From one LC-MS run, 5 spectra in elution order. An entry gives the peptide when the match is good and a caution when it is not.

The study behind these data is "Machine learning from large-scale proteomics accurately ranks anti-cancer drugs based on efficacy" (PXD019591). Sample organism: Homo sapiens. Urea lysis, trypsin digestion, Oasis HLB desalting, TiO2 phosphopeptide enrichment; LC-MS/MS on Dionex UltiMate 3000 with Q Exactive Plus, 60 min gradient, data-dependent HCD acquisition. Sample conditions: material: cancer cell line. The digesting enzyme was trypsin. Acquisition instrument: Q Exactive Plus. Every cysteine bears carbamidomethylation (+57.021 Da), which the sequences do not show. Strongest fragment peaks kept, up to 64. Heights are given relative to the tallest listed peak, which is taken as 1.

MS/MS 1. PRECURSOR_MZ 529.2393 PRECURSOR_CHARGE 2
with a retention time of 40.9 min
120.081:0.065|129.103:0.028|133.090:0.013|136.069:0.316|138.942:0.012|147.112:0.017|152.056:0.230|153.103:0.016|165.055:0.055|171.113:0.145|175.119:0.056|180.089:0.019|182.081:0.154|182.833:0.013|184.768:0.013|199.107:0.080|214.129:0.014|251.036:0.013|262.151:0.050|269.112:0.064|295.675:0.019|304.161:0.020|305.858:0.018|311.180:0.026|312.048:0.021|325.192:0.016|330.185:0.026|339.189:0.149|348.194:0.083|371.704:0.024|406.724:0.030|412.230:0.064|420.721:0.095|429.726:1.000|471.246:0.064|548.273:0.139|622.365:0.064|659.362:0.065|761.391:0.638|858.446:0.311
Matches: {"TPGRPLS(ph)SY": "90%", "TPGRPLSS(ph)Y": "5%"}
The doubt is over which residue is modified.
Residues the ladder does not order: T1-P2, G3-R4, P5-L6
Identified fragments (top candidate): 429.726 -> y8-H3PO4^2+, 761.391 -> y7-H3PO4, 858.446 -> y8-H3PO4, 182.081 -> y1, 171.113 -> a2, 548.273 -> y5-H3PO4, 199.107 -> b2, 622.365 -> b6, 269.112 -> y2, 412.230 -> b4, 311.180 -> int PGR, 214.129 -> int GR

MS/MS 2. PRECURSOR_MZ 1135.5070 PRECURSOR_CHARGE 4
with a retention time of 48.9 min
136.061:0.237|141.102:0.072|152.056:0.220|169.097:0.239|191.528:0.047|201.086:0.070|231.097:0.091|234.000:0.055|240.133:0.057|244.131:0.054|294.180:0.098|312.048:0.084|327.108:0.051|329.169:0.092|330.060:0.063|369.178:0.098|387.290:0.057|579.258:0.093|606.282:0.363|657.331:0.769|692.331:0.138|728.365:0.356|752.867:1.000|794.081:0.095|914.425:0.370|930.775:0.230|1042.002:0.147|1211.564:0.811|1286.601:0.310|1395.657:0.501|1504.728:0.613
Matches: not identified

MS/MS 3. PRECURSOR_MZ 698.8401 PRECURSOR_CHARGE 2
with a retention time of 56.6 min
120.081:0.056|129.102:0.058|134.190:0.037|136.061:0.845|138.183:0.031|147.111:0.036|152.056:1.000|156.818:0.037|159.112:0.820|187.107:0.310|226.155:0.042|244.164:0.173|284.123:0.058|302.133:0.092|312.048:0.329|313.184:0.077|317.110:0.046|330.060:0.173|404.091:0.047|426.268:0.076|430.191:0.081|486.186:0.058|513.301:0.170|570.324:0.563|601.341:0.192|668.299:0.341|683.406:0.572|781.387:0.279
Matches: {"SVDSNLLGSLS(ph)PK": "98%"}
Residues the ladder does not order: S1-V2, S4-L6, G8-S11
Identified fragments: 159.112 -> a2, 683.406 -> y7-H3PO4, 570.324 -> y6-H3PO4, 668.299 -> y6, 187.107 -> b2, 781.387 -> y7, 244.164 -> y2, 513.301 -> y5-H3PO4, 302.133 -> b3, 430.191 -> int DSNL, 313.184 -> y3-H3PO4, 426.268 -> y4-H3PO4, 284.123 -> b3-H2O, 486.186 -> b5-NH3, 129.102 -> y1-H2O, 317.110 -> int DSN, 226.155 -> y2-H2O, 147.111 -> y1

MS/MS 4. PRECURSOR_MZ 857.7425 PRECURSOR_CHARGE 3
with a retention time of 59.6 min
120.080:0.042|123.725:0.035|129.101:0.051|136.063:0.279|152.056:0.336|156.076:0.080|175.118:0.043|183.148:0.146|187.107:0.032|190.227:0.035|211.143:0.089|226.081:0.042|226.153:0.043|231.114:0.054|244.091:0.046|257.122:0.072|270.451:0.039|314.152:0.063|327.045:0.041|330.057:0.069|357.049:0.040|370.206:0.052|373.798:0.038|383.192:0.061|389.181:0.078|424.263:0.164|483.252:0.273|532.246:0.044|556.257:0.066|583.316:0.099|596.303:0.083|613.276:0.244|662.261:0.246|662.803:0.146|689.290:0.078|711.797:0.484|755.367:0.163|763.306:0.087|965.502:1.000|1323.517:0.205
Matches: {"RGPLTSGS(ph)DEENVALPLGDNVLTH": "35%", "RGPLTS(ph)GSDEENVALPLGDNVLTH": "30%", "RGPLT(ph)SGSDEENVALPLGDNVLTH": "20%"}
The doubt is over which residue is modified.
Identified fragments (top candidate): 965.502 -> y9, 711.797 -> b13^2+, 483.252 -> y9^2+, 662.261 -> b12^2+, 613.276 -> b12-H3PO4^2+, 1323.517 -> b12, 424.263 -> b4, 755.367 -> y7, 183.148 -> int PL-CO, 662.803 -> b13-H3PO4^2+, 583.316 -> y5, 211.143 -> int PL, 596.303 -> int PLGDNV, 156.076 -> y1, 257.122 -> y2, 556.257 -> b11-H3PO4^2+, 383.192 -> int PLGD, 370.206 -> y3, 244.091 -> int EN, 226.081 -> int EN-H2O

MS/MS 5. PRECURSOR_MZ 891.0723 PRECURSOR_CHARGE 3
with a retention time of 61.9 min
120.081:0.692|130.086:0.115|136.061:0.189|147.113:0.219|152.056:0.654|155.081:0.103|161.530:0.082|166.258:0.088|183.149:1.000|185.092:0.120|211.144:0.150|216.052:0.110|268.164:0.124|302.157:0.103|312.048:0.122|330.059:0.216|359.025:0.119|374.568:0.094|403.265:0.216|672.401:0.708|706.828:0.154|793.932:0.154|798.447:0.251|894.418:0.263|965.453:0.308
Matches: {"PIGPDDAIDALSSDFTCGS(ph)PTAAGKK": "85%", "anything else": "15%"}
Residues the ladder does not order: P1-I2, P4-D9, L11-S19, P20-A22, A23-K25
Identified fragments: 183.149 -> a2, 672.401 -> y7, 120.081 -> imm. F, 965.453 -> b10, 894.418 -> b9, 798.447 -> y9-H3PO4, 147.113 -> y1, 403.265 -> y4, 211.144 -> b2, 268.164 -> b3, 130.086 -> y1-NH3, 155.081 -> int GP